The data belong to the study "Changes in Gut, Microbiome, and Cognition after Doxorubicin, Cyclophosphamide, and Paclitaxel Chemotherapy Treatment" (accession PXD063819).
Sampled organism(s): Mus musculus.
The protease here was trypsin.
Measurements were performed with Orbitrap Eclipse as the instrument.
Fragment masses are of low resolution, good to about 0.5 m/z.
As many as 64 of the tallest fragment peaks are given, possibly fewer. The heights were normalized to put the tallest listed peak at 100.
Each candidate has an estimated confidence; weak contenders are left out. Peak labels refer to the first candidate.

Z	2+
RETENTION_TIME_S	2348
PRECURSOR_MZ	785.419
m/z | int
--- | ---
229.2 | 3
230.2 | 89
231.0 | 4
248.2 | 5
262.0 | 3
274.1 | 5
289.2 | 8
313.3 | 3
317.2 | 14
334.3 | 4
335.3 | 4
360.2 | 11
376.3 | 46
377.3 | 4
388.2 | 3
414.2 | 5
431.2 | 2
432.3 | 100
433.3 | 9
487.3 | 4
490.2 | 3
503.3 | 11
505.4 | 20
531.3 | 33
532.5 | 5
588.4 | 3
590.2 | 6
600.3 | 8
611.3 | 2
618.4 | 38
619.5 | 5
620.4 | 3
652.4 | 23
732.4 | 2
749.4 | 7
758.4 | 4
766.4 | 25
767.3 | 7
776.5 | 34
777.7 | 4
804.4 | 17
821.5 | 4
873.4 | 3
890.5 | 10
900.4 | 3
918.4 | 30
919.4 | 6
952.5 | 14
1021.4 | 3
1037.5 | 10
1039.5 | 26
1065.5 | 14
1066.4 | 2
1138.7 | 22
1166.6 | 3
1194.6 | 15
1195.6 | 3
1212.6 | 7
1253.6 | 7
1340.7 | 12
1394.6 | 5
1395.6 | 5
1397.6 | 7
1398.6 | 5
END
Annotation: 376.3 is y1 +K[TMT6plex]; 505.4 is y2 +E; 652.4 is y3 +F; 766.4 is y4 +N; 952.5 is y5 +W; 1039.5 is y6 +S; 1138.7 is y7 +V; 1253.6 is y8 +D; 317.2 is b1 +[TMT6plex]-S; 432.3 is b2 +D; 531.3 is b3 +V; 618.4 is b4 +S; 804.4 is b5 +W; 918.4 is b6 +N; 1065.5 is b7 +F; 1194.6 is b8 +E; 487.3 is y2-H2O; 749.4 is y4-NH3; 414.2 is b2-H2O; 600.3 is b4-H2O; 900.4 is b6-H2O; 289.2 is a1; 503.3 is a3; 890.5 is a6; 1037.5 is a7; 1166.6 is a8; 776.5 is precursor-H2O++; 377.3 is y1 iso1; 433.3 is b2 iso1; 619.5 is b4 iso1; 767.3 is y4 iso1; 919.4 is b6 iso1; 1066.4 is b7 iso1; 1195.6 is b8 iso1
Leading candidate: [TMT6plex]-SDVSWNFEK[TMT6plex], probability 99%
Calculated mass: 1568.8241 Da
Intensity explained: 73%
Protein's organism: Mus musculus
Measured neutral mass: 1568.823 Da